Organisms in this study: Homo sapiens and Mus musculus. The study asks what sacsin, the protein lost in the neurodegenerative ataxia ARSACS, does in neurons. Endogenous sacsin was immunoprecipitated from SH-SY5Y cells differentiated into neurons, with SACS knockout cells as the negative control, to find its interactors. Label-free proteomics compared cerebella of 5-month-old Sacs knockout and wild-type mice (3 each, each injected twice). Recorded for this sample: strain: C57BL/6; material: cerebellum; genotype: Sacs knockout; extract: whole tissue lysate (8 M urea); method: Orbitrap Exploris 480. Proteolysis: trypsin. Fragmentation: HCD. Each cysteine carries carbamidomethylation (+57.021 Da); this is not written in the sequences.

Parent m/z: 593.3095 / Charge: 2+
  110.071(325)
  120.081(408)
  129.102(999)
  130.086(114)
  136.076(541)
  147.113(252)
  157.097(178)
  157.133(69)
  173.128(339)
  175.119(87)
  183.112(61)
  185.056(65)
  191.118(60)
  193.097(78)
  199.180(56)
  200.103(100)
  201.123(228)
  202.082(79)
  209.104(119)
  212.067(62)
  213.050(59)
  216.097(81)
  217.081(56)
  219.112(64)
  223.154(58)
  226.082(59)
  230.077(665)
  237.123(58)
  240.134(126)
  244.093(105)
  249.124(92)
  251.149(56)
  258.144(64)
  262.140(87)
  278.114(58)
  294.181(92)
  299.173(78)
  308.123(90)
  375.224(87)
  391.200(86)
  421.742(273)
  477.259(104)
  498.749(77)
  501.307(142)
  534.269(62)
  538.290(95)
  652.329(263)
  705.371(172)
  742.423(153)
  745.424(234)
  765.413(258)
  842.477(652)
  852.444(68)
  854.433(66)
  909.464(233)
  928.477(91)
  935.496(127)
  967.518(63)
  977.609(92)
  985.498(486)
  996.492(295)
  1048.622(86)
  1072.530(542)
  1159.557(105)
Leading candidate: LSGYINYLDK (very strong, 99%)
PTMs: none; Molecular formula: C55H84N12O17; Theoretical neutral mass: 1184.6077 Da; Precursor error: -2.8 ppm; Explained intensity: 43%; Bond coverage: 9 of 9; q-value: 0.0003; Source protein: WD repeat-containing protein 1 (Wdr1, O88342); Residues: 297-306; Organism: Mus musculus; Peptide ends: one end was not made by the enzyme; Order not shown by the fragments: none
Ion assignments:
129.10 y1-18
130.09 y1-17
136.08 imm Y
147.11 y1
173.13 a2
183.11 b2-18
201.12 b2
240.13 b3-18
258.14 b3
262.14 y2
308.12 int(SGY)
375.22 y3
391.20 int(YIN)
538.29 y4
652.33 y5
765.41 y6
928.48 y7
985.50 y8
1072.53 y9